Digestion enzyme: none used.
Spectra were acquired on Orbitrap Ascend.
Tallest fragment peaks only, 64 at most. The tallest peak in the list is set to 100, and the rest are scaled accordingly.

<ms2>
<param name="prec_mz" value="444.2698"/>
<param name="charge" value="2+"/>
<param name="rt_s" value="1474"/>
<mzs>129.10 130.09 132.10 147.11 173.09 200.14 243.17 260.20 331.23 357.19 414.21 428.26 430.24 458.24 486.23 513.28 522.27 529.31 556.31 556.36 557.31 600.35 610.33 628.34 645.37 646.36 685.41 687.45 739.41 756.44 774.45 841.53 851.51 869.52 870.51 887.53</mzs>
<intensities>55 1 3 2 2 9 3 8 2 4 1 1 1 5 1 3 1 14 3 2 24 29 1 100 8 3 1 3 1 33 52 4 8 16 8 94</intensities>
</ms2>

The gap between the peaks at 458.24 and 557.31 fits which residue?
Subtraction gives 99.07, which matches the residue mass of valine (V) (99.07).

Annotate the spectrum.
| m/z | ion |
|---|---|
| 132.10 | y1 +L |
| 260.20 | y2 +K |
| 331.23 | y3 +A |
| 687.45 | y6 +RTV |
| 357.19 | b3 +AER |
| 458.24 | b4 +T |
| 557.31 | b5 +V |
| 628.34 | b6 +A |
| 756.44 | b7 +K |
| 243.17 | y2-NH3 |
| 610.33 | b6-H2O |
| 739.41 | b7-NH3 |
| 173.09 | a2 |
| 430.24 | a4 |
| 529.31 | a5 |
| 600.35 | a6 |
| 887.53 | precursor |
| 428.26 | int(RTVA) |

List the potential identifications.
AERTVAKL, 0.98

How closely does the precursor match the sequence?
Expected m/z 444.2691; deviation +1.6 ppm.